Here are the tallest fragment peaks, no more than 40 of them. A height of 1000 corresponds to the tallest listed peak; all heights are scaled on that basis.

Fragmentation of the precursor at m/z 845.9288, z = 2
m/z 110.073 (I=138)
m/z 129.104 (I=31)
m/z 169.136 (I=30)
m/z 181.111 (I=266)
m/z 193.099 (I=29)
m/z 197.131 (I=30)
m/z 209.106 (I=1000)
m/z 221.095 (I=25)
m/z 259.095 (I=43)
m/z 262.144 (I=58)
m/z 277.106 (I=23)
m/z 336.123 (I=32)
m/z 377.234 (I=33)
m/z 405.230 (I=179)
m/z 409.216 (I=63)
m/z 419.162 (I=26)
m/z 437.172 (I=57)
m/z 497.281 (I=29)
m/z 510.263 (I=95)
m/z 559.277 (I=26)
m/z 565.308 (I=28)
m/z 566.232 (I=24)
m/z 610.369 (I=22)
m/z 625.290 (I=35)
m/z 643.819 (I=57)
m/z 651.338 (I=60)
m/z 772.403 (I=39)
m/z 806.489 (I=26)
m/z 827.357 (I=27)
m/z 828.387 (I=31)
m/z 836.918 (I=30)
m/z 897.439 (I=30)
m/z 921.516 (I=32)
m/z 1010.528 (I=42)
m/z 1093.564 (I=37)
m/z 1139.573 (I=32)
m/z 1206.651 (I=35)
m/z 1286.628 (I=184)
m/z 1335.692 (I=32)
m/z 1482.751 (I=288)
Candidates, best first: {"HAPVPAAEKIDGDIEE": "90%"}
Mods: none; Elemental formula: C73H115N19O27; Theoretical neutral mass: 1689.8210 Da; Share of listed intensity explained: 74%; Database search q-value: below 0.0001; Measured neutral mass: 1689.843 Da; Stretches of unproven order: H1-A2, P3-V4, P5-D11, G12-D13
Marked peaks: 277.106 y2 | 1286.628 y12 | 643.819 y12++ | 1482.751 y14 | 209.106 b2 | 405.230 b4 | 565.308 b11++ | 651.338 b13++ | 772.403 b15++ | 259.095 y2-H2O | 181.111 a2 | 377.234 a4 | 836.918 precursor-H2O++ | 169.136 int(PV-CO) | 197.131 int(PV) | 497.281 int(PAAEK) | 110.073 imm. H

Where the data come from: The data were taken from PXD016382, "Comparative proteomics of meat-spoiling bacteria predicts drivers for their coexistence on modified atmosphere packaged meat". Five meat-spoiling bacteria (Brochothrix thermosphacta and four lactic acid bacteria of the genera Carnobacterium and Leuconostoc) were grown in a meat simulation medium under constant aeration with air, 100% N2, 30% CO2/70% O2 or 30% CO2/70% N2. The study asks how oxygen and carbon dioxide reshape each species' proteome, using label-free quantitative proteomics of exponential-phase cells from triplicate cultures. Sample conditions: material: bacterial cells; medium: meat simulation medium; time: exponential growth phase. Protease: trypsin. The peptide ions were fragmented by HCD; the mass spectrometer was Q Exactive HF-X.